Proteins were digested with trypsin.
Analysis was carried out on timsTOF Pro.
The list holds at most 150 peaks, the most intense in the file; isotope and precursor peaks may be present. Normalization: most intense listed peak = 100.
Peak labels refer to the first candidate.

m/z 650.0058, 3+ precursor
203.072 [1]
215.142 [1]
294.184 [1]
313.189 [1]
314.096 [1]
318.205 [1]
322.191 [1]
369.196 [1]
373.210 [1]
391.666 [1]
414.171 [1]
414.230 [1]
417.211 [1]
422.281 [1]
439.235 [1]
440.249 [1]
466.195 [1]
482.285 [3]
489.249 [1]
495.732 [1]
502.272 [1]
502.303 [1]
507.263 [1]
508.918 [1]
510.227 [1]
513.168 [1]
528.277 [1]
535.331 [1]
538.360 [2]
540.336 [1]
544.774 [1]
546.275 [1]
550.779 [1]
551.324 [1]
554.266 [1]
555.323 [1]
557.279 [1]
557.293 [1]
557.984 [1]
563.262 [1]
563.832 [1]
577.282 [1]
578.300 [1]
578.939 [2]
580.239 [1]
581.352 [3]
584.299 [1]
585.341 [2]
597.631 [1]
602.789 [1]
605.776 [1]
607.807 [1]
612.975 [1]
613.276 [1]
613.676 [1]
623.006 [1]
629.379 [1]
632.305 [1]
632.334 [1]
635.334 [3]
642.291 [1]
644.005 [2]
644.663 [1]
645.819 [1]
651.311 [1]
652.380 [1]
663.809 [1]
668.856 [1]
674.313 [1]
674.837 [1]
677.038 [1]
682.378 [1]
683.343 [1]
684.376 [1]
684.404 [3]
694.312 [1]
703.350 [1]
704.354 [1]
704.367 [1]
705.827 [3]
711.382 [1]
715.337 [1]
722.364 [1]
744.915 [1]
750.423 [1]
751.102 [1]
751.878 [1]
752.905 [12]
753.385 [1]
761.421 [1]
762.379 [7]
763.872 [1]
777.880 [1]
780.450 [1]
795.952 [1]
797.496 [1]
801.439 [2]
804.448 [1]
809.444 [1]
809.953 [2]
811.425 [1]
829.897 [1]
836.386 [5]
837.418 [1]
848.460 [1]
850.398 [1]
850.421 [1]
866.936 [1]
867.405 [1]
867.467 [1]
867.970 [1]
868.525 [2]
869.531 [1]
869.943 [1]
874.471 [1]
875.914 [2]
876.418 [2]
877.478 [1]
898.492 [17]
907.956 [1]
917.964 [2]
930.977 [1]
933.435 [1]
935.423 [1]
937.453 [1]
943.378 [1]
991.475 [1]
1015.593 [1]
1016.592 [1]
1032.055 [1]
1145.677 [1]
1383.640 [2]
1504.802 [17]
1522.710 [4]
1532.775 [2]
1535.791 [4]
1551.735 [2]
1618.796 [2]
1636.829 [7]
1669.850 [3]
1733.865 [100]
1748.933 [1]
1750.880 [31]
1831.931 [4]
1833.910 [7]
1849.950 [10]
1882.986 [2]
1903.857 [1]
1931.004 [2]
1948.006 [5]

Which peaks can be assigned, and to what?
  215.14 b2
  294.18 b3-H2O
  369.20 y3
  417.21 int PGYV
  482.29 y4
  507.26 y9^2
  513.17 int M[Oxidation]YSD
  538.36 b5
  546.28 y14^3
  550.78 y10^2
  581.35 y5
  632.31 y11^2
  644.01 precursor-H2O^3
  705.83 y12^2
  762.38 y13^2
  801.44 y7
  848.46 b7
  898.49 y8
  917.96 y16^2
  1618.80 y14-H2O
  1636.83 y14
  1733.87 y15
  1948.01 precursor

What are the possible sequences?
ITPLLM[Oxidation]YSDPGYVIHGR (confidence 99%)
Likely interfering peptide: VVNTDYNQFAIVYFKK (3+), giving b3 313.19, y4 585.34, y6 797.50, y7 868.53, y8 1015.59, y12 1535.79, y14 1750.88, y15 1849.95